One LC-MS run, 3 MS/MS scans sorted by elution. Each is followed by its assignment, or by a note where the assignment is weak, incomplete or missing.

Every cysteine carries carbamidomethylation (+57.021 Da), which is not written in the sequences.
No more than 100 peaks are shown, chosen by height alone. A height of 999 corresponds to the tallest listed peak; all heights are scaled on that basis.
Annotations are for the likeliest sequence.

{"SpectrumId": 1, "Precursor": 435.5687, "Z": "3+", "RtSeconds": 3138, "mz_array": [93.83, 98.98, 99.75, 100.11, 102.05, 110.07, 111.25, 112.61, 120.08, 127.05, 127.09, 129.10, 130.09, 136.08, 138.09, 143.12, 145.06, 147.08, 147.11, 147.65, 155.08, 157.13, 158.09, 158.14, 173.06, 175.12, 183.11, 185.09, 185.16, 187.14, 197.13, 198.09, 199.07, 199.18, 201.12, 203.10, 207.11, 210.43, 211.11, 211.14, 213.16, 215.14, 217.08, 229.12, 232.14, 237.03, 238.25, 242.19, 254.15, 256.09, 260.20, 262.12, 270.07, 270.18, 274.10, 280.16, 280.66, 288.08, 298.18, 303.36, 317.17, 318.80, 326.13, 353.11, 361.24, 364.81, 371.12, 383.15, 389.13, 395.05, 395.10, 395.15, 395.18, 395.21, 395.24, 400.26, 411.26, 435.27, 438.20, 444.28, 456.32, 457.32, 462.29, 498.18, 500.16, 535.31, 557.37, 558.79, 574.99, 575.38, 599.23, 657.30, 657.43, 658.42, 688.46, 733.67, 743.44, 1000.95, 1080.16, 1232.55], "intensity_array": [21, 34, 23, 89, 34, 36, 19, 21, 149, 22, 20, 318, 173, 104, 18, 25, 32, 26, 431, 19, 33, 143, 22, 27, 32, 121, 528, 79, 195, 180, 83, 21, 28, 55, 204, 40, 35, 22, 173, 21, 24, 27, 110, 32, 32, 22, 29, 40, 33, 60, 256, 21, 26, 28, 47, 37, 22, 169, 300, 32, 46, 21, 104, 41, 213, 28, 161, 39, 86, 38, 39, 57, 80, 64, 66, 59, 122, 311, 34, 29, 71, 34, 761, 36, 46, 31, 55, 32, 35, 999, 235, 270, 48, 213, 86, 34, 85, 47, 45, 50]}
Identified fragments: a_1 = 102.05, y_1-18 = 129.10, y_1-17 = 130.09, int DG-28 = 145.06, y_1 = 147.11, int DG = 173.06, int TT-18 = 185.09, int TL-28 = 187.14, int TL-18 = 197.13, int DT-18 = 199.07, a_2 = 201.12, int TT = 203.10, b_2-18 = 211.11, int TL = 215.14, int DT = 217.08, b_2 = 229.12, y_2-18 = 242.19, int GDT-18 = 256.09, y_2 = 260.20, int GDT = 274.10, int DGD = 288.08, b_3-18 = 326.13, y_3 = 361.24, b_4-18 = 383.15, int DGDT = 389.13, y_4-18 = 444.28, y_4 = 462.29, b_5-18 = 498.18, y_5-18 = 557.37, y_5 = 575.38, b_6-18 = 599.23, y_6 = 688.46
Suggested sequence: EVDGDTLITTIK, 99%
Modified residues: none
Calculated monoisotopic mass: 1303.6871 Da
Backbone bonds with an ion: 7 of 11
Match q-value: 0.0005
Stretches of unproven order: E1-V2, D3-T6

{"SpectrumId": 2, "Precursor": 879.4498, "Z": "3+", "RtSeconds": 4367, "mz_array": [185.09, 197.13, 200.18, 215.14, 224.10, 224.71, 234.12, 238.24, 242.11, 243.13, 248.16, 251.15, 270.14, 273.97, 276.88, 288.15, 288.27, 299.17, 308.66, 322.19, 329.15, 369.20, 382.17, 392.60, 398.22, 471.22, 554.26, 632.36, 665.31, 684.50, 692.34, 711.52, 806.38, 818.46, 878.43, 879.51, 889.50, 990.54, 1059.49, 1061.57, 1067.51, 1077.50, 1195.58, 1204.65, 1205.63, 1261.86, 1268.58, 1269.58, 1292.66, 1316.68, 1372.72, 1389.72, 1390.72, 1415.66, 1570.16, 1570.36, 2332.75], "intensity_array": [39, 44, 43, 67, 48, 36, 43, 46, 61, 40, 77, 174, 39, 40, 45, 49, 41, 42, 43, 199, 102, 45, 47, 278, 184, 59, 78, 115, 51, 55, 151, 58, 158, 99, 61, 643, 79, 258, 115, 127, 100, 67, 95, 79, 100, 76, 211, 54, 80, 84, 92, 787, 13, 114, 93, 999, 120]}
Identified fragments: a_2 = 215.14, int PSG-18 = 224.10, int PSG = 242.11, b_2 = 243.13, y_2 = 248.16, int VDN = 329.15, y_6 = 632.36, y_8 = 818.46, y_9 = 889.50, y_10 = 990.54, b_9-18 = 1059.49, y_11 = 1061.57, b_9 = 1077.50, y_13 = 1205.63, y_14 = 1292.66, y_15 = 1389.72, y_15 13C = 1390.72
Suggested sequence: ELYTEVDNLAVPSGSATASVAEALTK, 90%
Modified residues: none
Calculated monoisotopic mass: 2635.3229 Da
Backbone bonds with an ion: 11 of 25
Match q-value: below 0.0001
Protein's organism: Schistosoma mansoni
Stretches of unproven order: E1-L2, Y3-L9, A10-V11, G14-S15, S19-V20, A21-L24, T25-K26
Likely also present: LTQFSDFLNPSADFR/2 at m/z 879.42, with y_2 = 322.19, y_6 = 692.34, y_7 = 806.38, y_11 = 1268.58, y_12 = 1415.66

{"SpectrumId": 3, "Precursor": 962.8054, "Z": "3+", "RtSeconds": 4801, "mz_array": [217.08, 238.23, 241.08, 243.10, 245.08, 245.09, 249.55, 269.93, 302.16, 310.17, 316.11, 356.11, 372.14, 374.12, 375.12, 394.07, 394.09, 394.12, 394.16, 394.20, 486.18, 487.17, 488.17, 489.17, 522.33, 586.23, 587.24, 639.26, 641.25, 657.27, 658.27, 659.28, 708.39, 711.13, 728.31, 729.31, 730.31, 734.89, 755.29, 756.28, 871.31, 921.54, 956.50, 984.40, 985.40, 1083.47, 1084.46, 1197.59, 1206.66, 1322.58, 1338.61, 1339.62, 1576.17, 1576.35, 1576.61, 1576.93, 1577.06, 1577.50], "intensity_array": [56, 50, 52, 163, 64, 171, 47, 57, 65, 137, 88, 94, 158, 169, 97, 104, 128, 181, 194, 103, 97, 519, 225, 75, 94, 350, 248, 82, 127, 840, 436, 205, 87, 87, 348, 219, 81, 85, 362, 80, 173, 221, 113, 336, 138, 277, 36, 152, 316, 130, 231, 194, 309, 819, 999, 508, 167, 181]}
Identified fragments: y_2 = 310.17, b_5-18 = 486.18, y_4 = 522.33, y_8 = 921.54, y_11 = 1206.66
Suggested sequence: STDEAYIDLSNNPM(+15.99)IDGLAQTVLVYK, 60%

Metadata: This one is from Schistosoma mansoni. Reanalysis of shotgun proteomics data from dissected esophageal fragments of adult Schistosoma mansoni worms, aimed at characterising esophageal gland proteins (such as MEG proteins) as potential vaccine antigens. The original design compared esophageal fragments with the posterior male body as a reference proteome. The proteins were cleaved with trypsin. Acquisition instrument: Q Exactive HF.